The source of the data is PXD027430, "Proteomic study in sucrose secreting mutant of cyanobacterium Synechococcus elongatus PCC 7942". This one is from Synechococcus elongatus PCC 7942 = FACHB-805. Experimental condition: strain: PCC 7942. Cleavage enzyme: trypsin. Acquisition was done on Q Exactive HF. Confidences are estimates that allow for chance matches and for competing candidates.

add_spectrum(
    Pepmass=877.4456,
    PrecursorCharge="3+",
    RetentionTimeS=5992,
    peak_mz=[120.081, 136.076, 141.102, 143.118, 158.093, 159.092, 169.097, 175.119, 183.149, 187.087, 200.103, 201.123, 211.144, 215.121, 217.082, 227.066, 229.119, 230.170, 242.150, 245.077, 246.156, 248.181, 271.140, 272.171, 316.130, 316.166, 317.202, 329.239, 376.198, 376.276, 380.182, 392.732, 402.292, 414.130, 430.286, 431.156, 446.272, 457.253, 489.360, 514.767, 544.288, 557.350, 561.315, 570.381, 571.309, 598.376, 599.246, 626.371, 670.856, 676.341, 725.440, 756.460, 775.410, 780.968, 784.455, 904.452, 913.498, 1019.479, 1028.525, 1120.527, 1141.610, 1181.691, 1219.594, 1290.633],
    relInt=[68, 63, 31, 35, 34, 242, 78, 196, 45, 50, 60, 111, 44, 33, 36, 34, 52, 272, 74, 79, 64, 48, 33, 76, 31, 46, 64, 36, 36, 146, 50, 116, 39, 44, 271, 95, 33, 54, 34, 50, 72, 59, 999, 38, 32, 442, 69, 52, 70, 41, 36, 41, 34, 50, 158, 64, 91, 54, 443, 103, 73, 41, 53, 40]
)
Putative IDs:
- (+229.16)-SLPAWEDLQAAVTDEVDPAFAR (99%)
Modifications: a TMT 6/10/11-plex tag on the N-terminus
Elemental formula: C115[13C]4H181N28[15N]O38
Theoretical neutral mass: 2629.3227 Da
Mass error: -2.9 ppm
Species: Synechococcus elongatus
Order taken from the database: P3-A4, Q9-A10, P18-F20
Interpreted peaks: 120.081 immonium F; 141.102 int PA-CO; 158.093 y1-NH3+; 159.092 immonium W; 169.097 int PA; 175.119 y1+; 183.149 int LP-CO; 200.103 int QA; 201.123 int VT; 211.144 int LP; 217.082 int TD; 227.066 int ED-H2O; 229.119 int DL; 230.170 tag ion; 242.150 int LQ; 245.077 int ED; 246.156 y2+; 271.140 int QAA; 316.130 int WE; 316.166 int PAF; 317.202 b1+; 376.198 y3-NH3+; 402.292 a2+; 430.286 b2+; 431.156 int WED; 544.288 y5-NH3+; 561.315 y5+; 570.381 a4+; 598.376 b4+; 599.246 int PAWED; 676.341 y6+; 756.460 a5+; 775.410 y7+; 784.455 b5+; 904.452 y8+; 913.498 b6+; 1019.479 y9+; 1028.525 b7+; 1120.527 y10+; 1141.610 b8+; 1219.594 y11+; 1290.633 y12+